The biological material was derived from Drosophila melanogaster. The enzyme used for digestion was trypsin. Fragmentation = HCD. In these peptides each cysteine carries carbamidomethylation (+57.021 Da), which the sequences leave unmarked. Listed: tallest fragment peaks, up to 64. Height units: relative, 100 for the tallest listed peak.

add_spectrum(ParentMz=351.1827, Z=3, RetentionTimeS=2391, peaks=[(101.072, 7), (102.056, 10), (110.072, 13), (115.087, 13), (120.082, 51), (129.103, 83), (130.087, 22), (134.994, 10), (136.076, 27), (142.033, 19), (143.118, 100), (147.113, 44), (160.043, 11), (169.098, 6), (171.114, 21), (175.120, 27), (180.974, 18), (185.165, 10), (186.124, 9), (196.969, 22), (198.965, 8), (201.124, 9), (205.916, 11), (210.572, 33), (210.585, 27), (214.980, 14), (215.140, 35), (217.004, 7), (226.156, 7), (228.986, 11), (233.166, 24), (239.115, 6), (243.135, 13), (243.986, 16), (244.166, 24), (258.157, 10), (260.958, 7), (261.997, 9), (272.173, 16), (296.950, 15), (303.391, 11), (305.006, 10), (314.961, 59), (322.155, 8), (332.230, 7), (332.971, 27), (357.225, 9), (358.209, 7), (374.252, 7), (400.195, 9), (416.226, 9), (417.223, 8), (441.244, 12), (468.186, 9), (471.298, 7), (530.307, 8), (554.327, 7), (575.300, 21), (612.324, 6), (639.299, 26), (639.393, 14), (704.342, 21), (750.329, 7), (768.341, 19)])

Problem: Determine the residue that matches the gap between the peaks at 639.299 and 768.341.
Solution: The gap amounts to 129.042; the matching residue is glutamate (E) at residue mass 129.043.

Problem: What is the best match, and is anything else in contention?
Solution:
* AVLECM(ox)GKK, confident

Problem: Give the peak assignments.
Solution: 147.113 y1; 332.230 y3; 639.299 y5; 768.341 y6; 171.114 b2; 129.103 y1-H2O; 130.087 y1-NH3; 575.300 y5-CH4SO; 704.342 y6-CH4SO; 750.329 y6-H2O; 143.118 a2; 102.056 immonium E

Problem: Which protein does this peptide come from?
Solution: 3-hydroxyisobutyrate dehydrogenase, mitochondrial (Hibadh, Q9V8M5), residues 174 to 182.

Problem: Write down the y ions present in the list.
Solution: y1, y3, y5 and y6.

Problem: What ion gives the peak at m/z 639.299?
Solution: m/z 639.299 corresponds to y5, i.e. the last 5 residues (CMGKK), charge 1+.

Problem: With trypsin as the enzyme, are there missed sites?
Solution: The enzyme failed to cut after K8, giving a count of 1.